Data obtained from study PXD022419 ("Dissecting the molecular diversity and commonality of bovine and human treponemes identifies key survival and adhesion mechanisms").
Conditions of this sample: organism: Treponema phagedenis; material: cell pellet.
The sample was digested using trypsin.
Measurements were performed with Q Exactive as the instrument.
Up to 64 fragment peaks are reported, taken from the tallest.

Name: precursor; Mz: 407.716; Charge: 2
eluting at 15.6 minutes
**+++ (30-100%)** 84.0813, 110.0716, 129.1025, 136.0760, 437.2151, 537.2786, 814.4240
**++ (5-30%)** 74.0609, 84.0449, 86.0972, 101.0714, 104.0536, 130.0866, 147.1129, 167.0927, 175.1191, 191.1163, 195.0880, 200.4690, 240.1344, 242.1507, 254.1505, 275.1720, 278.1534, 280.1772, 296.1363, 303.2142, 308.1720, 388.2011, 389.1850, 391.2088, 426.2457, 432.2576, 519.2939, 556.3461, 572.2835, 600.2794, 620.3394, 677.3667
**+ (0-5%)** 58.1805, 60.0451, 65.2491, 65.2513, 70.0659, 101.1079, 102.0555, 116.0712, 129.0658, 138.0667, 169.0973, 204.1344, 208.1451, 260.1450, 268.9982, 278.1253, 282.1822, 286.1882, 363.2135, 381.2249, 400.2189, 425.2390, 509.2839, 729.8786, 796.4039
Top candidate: HGTIQMK (prob. 0.99)
Modifications: none | Chemical formula: C34H59N11O10S | Explained intensity: 67% | Backbone bonds with an ion: 5 of 6 | From protein: Uncharacterized protein (FUT82_05430, A0A0B7GX56) | Neutral mass: 813.417 Da
Fragment annotation: imm. H (110.0716), y1-18 (129.1025), imm. K-17 (84.0813), precursor (814.4240), b5 (537.2786), b2 (195.0880), imm. M (104.0536), y1 (147.1129), y4 (519.2939), y6 (677.3667), y1-17 (130.0866), imm. T (74.0609), imm. Q (101.0714), imm. Q-17 (84.0449), y2 (278.1534), b3 (296.1363), y3-17 (389.1850), imm. L/I (86.0972), y5 (620.3394), int IQ (242.1507), b4-18 (391.2088), a2 (167.0927), y3-18 (388.2011), int GTIQ (400.2189), y2-18 (260.1450), a5 (509.2839), b3-18 (278.1253), imm. K (101.1079)